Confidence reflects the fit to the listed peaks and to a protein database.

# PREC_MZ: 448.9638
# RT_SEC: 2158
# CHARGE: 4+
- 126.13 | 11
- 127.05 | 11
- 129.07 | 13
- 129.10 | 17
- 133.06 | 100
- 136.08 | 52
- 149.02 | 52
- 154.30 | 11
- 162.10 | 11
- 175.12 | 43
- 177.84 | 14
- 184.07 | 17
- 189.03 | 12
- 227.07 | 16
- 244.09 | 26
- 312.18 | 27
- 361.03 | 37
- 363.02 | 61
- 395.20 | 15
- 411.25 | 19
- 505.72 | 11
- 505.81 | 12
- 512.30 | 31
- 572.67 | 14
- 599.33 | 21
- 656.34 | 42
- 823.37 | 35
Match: DQGSLHGGAAGDAGSTVHR
Estimated confidence: strong
Chemical formula: C71H113N27O28 | Stretches of unproven order: D1-Q2, G3-A9, A10-A13
Explained peaks:
y1	175.12
y2	312.18
y3	411.25
y4	512.30
y5	599.33
y6	656.34
b2	244.09
b9	823.37
b2-17	227.07
int. GSLH	395.20

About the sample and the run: Species listed for the study: Leishmania tarentolae and Trypanosoma cruzi cruzi. Protease used: trypsin. Instrument for these spectra: Q Exactive.